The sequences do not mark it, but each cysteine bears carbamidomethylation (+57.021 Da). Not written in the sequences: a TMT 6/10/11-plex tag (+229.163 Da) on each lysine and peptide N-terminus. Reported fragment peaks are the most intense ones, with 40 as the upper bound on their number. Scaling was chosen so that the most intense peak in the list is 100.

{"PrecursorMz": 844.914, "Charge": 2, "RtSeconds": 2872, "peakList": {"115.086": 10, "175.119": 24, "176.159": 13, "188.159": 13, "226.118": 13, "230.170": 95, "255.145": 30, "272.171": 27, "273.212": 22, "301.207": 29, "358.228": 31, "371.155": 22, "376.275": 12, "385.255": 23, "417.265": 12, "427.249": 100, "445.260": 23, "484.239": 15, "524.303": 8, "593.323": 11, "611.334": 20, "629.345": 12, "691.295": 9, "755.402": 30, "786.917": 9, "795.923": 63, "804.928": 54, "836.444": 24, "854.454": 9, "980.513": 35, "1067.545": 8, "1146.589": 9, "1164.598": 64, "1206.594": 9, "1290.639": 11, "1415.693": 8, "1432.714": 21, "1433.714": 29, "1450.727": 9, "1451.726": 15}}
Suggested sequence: AGS(ph)PSPQPSGELPR
Conf.: high, 99%
PTMs: phosphorylation on S3
Formula: C66[13C]4H115N19[15N]O26P
Cleavages seen: 9 of 13
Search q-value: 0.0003
Protein match: Rho GTPase-activating protein 45 (ARHGAP45, Q92619)
Organism: Homo sapiens
Order not shown by the fragments: P6-Q7, P8-E11
Peak labels: 175.119 [y1] | 272.171 [y2] | 385.255 [y3] | 755.402 [y7] | 980.513 [y9] | 1067.545 [y10] | 1164.598 [y11] | 301.207 [b1] | 358.228 [b2] | 255.145 [y2-NH3] | 1146.589 [y11-H2O] | 1290.639 [y13-H3PO4] | 427.249 [b3-H3PO4] | 524.303 [b4-H3PO4] | 611.334 [b5-H3PO4] | 691.295 [b5-H2O] | 836.444 [b7-H3PO4] | 1206.594 [b11-H3PO4] | 273.212 [a1] | 795.923 [precursor-H3PO4²⁺] | 226.118 [PQ internal] | 371.155 [PSGE internal] | 484.239 [PSGEL internal] | 230.170 [cleaved tag]

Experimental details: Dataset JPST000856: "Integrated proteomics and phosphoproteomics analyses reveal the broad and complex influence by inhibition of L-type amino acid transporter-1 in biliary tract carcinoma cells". Organism of origin: Homo sapiens. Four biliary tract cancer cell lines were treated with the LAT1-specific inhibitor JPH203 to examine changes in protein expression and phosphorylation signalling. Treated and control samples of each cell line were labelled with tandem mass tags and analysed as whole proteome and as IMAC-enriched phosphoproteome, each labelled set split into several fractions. Sample conditions: strain: KKU-213; material: biliary tract cancer cells; extract: IMAC phosphopeptide enrichment. Proteins were cut into peptides with trypsin. Instrument | Q Exactive.